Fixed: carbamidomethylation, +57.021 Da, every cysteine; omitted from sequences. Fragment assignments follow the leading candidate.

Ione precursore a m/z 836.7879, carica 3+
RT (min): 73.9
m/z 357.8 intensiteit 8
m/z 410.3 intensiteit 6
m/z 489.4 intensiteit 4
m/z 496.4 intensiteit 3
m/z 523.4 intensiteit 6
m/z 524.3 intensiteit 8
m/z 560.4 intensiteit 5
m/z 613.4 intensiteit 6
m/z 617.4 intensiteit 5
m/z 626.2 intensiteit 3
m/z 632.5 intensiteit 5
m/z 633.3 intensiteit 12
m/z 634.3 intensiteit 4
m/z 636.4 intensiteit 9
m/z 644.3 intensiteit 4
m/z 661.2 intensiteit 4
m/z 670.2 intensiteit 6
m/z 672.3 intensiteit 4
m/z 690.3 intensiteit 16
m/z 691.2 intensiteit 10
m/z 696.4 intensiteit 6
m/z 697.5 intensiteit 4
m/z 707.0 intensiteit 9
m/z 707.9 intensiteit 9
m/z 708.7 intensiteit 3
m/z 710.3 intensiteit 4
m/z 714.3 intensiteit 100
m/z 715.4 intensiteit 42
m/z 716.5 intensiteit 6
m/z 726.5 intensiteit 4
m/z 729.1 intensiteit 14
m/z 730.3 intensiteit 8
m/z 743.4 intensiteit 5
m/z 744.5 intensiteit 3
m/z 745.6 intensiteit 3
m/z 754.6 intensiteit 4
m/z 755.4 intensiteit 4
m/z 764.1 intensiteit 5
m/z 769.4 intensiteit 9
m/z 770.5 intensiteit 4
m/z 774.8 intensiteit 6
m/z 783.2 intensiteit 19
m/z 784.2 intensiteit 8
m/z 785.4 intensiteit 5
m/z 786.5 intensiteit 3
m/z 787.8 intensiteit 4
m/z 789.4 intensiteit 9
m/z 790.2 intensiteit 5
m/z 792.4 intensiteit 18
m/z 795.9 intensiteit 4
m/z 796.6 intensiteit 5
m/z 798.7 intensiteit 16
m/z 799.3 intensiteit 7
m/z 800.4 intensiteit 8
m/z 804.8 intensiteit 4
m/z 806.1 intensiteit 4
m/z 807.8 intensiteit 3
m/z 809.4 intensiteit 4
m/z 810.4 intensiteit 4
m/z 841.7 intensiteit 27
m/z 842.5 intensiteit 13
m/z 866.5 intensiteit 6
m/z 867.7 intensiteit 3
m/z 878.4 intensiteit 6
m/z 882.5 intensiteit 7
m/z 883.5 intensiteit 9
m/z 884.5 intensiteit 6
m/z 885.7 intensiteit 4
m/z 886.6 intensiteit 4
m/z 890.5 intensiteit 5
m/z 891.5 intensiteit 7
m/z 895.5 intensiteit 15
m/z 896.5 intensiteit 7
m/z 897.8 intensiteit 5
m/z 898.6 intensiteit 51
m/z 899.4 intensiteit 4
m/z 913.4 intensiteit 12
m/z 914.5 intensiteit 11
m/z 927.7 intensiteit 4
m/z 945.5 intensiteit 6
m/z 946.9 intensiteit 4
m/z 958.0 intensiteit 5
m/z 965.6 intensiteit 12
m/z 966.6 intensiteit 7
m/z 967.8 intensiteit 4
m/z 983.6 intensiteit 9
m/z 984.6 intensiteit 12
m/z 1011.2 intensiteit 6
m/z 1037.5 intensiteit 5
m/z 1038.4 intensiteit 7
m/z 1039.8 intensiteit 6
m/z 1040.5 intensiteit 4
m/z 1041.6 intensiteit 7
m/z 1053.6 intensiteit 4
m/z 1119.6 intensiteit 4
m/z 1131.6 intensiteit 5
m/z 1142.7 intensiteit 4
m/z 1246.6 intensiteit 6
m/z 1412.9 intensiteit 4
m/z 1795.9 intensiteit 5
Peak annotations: 489.4 = y5, 560.4 = y6 +A, 617.4 = y7 +G, 714.3 = y8 +P, 357.8 = y8(2+), 983.6 = y11 +GVL, 798.7 = y16(2+), 883.5 = y18(2+) +GL, 644.3 = b7, 743.4 = b8 +V, 800.4 = b9 +G, 913.4 = b10 +L, 707.0 = b14(2+), 792.4 = b16(2+) +LG, 841.7 = b17(2+) +V, 696.4 = y8-H2O, 809.4 = y9-H2O, 810.4 = y9-NH3, 965.6 = y11-H2O, 789.4 = y16-H2O(2+), 626.2 = b7-H2O, 895.5 = b10-H2O, 715.4 = y8 M+1, 896.5 = b10-H2O M+1, 966.6 = y11-H2O M+1
Putative peptide: LLASDGSVGLPECLLGVLPGAGGTVR
Certainty: high
Modifications: only the fixed ones; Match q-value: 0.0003; Organism: Trypanosoma cruzi; Precursor neutral mass: 2507.342 Da; Residues the ladder does not order: L1-S7, P11-L14, G22-R26

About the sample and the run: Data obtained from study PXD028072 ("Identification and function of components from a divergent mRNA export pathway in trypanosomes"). Source species: Trypanosoma cruzi Dm28c. The sample: strain: Dm28c; genotype: wild type. The enzyme used for digestion was trypsin. Data were collected on LTQ Orbitrap XL ETD. Low-resolution MS/MS; allow 0.5 m/z on fragment masses.